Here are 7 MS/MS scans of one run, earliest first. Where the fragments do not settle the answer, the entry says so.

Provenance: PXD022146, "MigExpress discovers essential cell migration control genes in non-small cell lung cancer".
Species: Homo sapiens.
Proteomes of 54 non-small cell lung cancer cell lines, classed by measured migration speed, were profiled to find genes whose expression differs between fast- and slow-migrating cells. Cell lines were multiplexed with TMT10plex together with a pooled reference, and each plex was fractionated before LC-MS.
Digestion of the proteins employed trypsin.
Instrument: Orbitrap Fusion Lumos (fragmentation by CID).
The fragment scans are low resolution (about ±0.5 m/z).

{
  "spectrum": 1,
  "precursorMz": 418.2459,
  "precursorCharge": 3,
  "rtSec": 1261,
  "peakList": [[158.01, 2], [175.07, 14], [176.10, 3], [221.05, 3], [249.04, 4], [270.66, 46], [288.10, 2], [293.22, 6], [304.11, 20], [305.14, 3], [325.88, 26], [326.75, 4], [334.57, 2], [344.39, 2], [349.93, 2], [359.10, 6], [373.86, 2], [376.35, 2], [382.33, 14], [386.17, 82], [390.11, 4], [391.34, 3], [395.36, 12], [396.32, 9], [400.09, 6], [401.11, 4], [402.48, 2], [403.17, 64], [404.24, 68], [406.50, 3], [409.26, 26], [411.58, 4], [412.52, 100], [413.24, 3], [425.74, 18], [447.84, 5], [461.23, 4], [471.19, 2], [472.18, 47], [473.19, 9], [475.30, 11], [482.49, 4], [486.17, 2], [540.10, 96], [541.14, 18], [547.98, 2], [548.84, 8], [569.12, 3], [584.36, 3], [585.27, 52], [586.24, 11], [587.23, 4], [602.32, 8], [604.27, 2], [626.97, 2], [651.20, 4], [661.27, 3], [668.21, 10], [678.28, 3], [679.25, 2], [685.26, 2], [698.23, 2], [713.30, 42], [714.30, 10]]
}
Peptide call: [TMT6plex]-ELLQHVER (0.99)
Ions assigned:
* 412.52 = precursor-H2O+++
* 540.10 = y4 or b7++
* 403.17 = y3
* 585.27 = b3
* 472.18 = b2
* 270.66 = y4++
* 713.30 = b4
* 304.11 = y2
* 425.74 = b5++
* 382.33 = y6-H2O++
* 175.07 = y1
* 586.24 = b3 M+1
* 475.30 = b6++
* 714.30 = b4 M+1
* 668.21 = y5
* 473.19 = b2 M+1
* 359.10 = b1
* 447.84 = y7++
* 334.57 = y5++
* 158.01 = y1-NH3

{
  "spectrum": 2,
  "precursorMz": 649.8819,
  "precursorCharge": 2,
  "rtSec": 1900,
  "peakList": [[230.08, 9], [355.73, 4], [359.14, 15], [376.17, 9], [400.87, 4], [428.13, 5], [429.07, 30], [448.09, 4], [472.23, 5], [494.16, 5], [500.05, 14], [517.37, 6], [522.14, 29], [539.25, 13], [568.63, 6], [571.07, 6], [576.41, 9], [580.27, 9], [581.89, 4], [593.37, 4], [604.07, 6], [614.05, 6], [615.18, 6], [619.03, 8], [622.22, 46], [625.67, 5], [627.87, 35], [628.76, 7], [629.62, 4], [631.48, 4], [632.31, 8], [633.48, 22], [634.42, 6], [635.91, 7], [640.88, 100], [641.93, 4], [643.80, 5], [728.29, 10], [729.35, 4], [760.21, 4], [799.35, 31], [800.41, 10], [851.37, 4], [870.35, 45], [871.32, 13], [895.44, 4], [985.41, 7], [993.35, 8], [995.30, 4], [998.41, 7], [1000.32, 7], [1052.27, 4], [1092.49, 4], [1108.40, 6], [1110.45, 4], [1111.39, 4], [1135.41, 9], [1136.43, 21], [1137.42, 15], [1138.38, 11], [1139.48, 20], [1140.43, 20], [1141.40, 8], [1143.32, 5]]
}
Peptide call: [TMT6plex]-AQAM[Oxidation]IYK[TMT6plex] (0.90)
Ions assigned:
* 640.88 = precursor-H2O++
* 870.35 = y5
* 799.35 = y4
* 429.07 = b2
* 522.14 = y2-NH3
* 359.14 = y1-NH3
* 500.05 = b3 or y6++
* 539.25 = y2
* 871.32 = y5 M+1
* 800.41 = y4 M+1
* 376.17 = y1
* 998.41 = y6
* 472.23 = a3
* 760.21 = b5
* 895.44 = a6

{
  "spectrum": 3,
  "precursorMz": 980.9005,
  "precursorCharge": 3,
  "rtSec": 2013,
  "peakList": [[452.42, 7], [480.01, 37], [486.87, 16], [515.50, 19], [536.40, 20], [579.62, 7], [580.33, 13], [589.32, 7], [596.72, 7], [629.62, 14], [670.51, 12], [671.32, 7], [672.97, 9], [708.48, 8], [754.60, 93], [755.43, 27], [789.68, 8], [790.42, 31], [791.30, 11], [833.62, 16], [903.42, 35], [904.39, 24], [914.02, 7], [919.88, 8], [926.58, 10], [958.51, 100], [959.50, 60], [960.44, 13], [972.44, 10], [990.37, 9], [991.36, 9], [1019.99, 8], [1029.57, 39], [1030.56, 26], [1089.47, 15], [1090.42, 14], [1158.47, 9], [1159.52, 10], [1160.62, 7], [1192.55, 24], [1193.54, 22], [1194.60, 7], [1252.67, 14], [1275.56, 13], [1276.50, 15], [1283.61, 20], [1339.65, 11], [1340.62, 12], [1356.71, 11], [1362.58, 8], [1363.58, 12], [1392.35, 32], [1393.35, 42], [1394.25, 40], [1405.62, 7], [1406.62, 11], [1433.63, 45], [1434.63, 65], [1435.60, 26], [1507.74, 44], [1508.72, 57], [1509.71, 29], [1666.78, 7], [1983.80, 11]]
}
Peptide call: [Acetyl]-AAPRPSPAISVSVSAPAFYAPQK[TMT6plex]K[TMT6plex] (0.99)
Ions assigned:
* 958.51 = y4
* 754.60 = y9++
* 959.50 = y4 M+1
* 1433.63 = b15
* 1507.74 = y9
* 1029.57 = y5
* 480.01 = y4++
* 903.42 = b9
* 790.42 = b8 or y10++
* 1030.56 = y5 M+1
* 904.39 = b9 M+1
* 1192.55 = y6
* 1193.54 = y6 M+1
* 1283.61 = b23++
* 515.50 = y5++
* 833.62 = y11++
* 1089.47 = b11
* 1252.67 = y20++
* 1275.56 = b13
* 670.51 = y7++
* 1340.62 = y7 M+1
* 1339.65 = y7
* 972.44 = b10-H2O
* 926.58 = y13++
* 672.97 = b14-H2O++
* 1158.47 = b12-H2O
* 990.37 = b10
* 1362.58 = b14
* 708.48 = b15-H2O++
* 1019.99 = y15++
* 579.62 = b12-H2O++
* 452.42 = b9++
* 596.72 = y6++

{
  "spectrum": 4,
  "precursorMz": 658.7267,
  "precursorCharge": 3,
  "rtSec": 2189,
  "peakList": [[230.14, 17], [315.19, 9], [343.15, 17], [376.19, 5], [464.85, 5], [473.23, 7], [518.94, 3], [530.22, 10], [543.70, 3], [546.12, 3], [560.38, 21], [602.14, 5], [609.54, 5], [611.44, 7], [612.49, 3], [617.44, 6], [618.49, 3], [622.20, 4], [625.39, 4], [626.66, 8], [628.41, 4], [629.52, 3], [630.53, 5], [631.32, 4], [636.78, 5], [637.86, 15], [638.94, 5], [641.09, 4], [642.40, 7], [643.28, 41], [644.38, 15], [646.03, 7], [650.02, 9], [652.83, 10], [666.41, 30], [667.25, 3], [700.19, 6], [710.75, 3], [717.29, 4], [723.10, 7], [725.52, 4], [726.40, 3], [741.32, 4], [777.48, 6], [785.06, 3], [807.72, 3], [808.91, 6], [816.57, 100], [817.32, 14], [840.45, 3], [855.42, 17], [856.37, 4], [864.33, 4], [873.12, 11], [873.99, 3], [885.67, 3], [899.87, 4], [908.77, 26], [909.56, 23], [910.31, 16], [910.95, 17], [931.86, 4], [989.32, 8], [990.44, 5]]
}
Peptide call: [TMT6plex]-LPNYFVRPDLGPK[TMT6plex] (0.99)
Ions assigned:
* 816.57 = y12++
* 643.28 = y4
* 666.41 = b9++
* 560.38 = b7++
* 343.15 = b1
* 855.42 = y6
* 644.38 = y4 M+1
* 652.83 = precursor-H2O+++
* 530.22 = y3
* 315.19 = a1
* 473.23 = y2
* 376.19 = y1
* 856.37 = y6 M+1
* 864.33 = b5
* 717.29 = b4
* 741.32 = y5-NH3

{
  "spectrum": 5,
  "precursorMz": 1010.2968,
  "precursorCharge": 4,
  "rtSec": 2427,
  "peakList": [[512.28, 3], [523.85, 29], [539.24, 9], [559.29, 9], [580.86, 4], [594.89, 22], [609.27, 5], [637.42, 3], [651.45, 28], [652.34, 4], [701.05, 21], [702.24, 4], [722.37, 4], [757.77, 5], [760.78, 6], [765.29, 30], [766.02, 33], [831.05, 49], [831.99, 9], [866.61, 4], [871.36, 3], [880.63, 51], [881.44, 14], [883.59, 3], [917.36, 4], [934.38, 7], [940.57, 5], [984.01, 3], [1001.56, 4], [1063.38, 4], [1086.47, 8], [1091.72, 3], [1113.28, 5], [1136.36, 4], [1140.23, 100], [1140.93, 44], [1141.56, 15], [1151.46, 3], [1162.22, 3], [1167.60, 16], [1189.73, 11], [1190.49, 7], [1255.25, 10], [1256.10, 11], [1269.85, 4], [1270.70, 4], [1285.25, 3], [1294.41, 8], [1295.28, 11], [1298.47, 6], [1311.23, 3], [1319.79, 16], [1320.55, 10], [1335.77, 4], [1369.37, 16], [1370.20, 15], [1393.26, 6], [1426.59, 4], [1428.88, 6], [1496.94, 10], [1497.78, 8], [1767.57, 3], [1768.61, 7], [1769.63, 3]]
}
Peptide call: [TMT6plex]-SLK[TMT6plex]SGDAAIVEMVPGK[TMT6plex]PMC[Carbamidomethyl]VESFSQYPPLGR (0.99)
Ions assigned:
* 1140.23 = y18++
* 880.63 = b13++
* 831.05 = b12++
* 765.29 = b11++
* 523.85 = b6++
* 651.45 = b9++
* 594.89 = b8++
* 701.05 = b10++
* 1369.37 = y22++
* 1319.79 = y21++
* 1167.60 = b26+++
* 1189.73 = y19++
* 1255.25 = y20++
* 1496.94 = y25++
* 559.29 = b7++
* 539.24 = y5
* 1136.36 = b16++
* 1063.38 = y16++
* 917.36 = y8
* 1151.46 = y10
* 1091.72 = y17++

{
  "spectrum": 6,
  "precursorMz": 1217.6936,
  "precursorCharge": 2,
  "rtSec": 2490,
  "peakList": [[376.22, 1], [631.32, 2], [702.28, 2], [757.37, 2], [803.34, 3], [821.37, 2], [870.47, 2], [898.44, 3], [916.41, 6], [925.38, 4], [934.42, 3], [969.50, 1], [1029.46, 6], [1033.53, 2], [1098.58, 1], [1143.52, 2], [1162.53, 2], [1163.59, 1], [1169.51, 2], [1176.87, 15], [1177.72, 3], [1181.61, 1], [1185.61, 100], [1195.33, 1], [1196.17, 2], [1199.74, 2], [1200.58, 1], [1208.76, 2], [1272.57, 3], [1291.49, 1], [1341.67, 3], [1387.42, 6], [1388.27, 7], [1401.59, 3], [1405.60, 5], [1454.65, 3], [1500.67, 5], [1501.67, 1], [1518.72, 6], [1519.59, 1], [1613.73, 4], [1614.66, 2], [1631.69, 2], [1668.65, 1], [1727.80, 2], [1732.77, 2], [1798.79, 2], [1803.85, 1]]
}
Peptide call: [TMT6plex]-SLSNATIINEEVLNAM[Oxidation]LK[TMT6plex] (0.99)
Ions assigned:
* 1029.46 = b8
* 1518.72 = y11
* 1405.60 = y10
* 1613.73 = b13
* 1401.59 = b11
* 898.44 = b7-H2O
* 1272.57 = b10
* 934.42 = y6
* 1798.79 = b15
* 1732.77 = y13
* 702.28 = b5
* 821.37 = y5
* 1033.53 = y7
* 1727.80 = b14
* 1162.53 = y8
* 1143.52 = b9
* 1614.66 = b13 M+1
* 1163.59 = y8 M+1
* 1519.59 = y11 M+1
* 376.22 = y1

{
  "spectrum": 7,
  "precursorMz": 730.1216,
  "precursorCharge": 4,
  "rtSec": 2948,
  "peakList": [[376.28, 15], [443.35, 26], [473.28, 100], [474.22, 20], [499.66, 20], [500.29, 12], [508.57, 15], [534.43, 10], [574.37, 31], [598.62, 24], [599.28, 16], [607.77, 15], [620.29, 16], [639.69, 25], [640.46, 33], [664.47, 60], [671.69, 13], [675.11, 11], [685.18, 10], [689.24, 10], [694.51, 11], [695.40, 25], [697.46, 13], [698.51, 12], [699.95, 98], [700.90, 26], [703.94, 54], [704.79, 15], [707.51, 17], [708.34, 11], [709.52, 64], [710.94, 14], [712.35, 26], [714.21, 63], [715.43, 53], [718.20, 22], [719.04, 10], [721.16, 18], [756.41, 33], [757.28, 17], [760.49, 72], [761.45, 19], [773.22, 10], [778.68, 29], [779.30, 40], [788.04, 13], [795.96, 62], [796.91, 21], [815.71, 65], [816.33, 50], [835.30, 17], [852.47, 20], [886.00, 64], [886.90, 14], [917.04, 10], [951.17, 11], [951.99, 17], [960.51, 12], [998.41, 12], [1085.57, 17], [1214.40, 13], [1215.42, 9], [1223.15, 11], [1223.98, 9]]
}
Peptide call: [TMT6plex]-NYISQYSEIAIQMMMHM[Oxidation]QPK[TMT6plex] (0.65); else [TMT6plex]-NYISQYSEIAIQMMM[Oxidation]HMQPK[TMT6plex] (0.25); else [TMT6plex]-NYISQYSEIAIQMM[Oxidation]MHMQPK[TMT6plex] (0.10)
These differ only in where the modification sits.
Ions assigned, assuming the first:
* 473.28 = y2
* 699.95 = b10++
* 760.49 = y10++
* 886.00 = b13++
* 795.96 = y11++
* 703.94 = y9++
* 756.41 = b11++
* 574.37 = y7++
* 443.35 = y5++
* 474.22 = y2 M+1
* 852.47 = y12++
* 707.51 = b4
* 1085.57 = b7 or b16++
* 835.30 = b5
* 620.29 = b3
* 376.28 = y1
* 960.51 = y14++
* 998.41 = b6 or y6-H2O
* 1223.15 = b18++
* 917.04 = y13++